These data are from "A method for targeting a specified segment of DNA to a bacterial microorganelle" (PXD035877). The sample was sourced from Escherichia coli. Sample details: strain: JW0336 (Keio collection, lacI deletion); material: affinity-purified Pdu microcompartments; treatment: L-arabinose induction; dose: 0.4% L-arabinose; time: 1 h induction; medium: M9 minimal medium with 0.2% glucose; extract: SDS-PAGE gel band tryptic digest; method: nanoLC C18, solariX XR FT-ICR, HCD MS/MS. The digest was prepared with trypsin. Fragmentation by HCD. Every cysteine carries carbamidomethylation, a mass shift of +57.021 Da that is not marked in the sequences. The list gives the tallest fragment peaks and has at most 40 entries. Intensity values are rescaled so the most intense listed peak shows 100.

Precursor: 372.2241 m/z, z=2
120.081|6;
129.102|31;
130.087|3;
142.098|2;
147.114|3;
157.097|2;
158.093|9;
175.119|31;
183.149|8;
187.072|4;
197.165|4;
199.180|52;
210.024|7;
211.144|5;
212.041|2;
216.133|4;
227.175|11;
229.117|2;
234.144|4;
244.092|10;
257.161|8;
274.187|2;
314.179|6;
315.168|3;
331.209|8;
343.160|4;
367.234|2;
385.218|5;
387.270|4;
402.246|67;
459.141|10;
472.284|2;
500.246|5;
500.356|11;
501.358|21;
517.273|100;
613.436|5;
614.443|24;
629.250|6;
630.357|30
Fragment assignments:
y1 175.119
y2 274.187
y3 331.209
y4 402.246
y5 517.273
y6 630.357
b2 227.175
y1-NH3 158.093
y2-NH3 257.161
y3-NH3 314.179
y4-NH3 385.218
y5-NH3 500.246
a2 199.180
GV-CO internal 129.102
GV internal 157.097
DA internal 187.072
LD internal 229.117
DAG internal 244.092
DAGV internal 343.160
Top candidate: LLDAGVR
Match confidence: 95%
Competing matches: LIDAGVR (5%)
These differ only by I and L, which have the same mass.
Modifications: none; Calculated monoisotopic mass: 742.4337 Da; Bonds covered: 6 of 6; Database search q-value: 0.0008; Neutral mass: 742.434 Da